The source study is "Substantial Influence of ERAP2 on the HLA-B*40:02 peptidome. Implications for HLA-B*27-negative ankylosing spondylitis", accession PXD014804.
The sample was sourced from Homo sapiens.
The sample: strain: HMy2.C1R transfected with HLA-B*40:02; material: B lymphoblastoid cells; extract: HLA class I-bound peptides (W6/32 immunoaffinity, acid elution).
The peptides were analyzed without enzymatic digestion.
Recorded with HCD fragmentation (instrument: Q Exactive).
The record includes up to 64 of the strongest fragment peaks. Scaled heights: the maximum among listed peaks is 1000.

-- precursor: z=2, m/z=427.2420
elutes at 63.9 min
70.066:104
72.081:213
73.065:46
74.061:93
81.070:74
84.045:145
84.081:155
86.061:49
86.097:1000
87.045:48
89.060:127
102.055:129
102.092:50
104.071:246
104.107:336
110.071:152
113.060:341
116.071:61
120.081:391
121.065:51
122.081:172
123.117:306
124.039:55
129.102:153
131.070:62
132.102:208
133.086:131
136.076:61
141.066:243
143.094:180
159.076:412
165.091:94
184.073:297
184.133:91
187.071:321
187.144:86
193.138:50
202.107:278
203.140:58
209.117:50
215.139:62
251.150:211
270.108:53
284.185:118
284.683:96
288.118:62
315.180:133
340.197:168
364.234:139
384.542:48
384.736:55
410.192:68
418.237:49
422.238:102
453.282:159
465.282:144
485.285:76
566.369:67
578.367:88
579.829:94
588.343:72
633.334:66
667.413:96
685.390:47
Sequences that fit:
1) GETLLHIA 0.99
Chemical formula: C38H64N10O12; Monoisotopic mass: 852.4705 Da; Matched intensity: 35%; Bonds covered: 5 of 7; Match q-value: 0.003; Taxon: Homo sapiens; Residues the ladder does not order: G1-E2, I7-A8
Annotated peaks:
immonium T	74.06
immonium E-H2O	84.05
immonium L/I	86.10
immonium E	102.06
immonium H	110.07
a2	159.08
b2	187.07
y2	203.14
b3-H2O	270.11
b3	288.12
y3	340.20
int(LLH)	364.23
precursor-H2O++	418.24
y4	453.28
int(TLLH)	465.28
y5	566.37
b6-H2O	633.33
y6	667.41